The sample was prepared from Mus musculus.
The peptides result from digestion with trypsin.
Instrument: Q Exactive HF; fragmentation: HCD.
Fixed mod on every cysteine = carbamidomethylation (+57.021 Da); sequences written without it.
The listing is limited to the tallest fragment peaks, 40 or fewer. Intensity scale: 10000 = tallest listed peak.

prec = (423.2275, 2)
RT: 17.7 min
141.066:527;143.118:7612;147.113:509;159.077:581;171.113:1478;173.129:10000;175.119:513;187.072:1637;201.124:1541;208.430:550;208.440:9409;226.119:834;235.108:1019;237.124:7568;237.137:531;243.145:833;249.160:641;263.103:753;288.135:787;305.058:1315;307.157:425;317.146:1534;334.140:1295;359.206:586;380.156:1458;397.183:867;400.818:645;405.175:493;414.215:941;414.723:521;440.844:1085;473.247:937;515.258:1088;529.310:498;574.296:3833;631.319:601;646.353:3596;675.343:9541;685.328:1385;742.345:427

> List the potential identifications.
{"GLTTRPGSG": "very strong"}

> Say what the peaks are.
a2 = 143.12 | b2 = 171.11 | y4 = 317.15 | int TTR = 359.21 | y5 = 473.25 | b5 = 529.31 | y6 = 574.30 | y7 = 675.34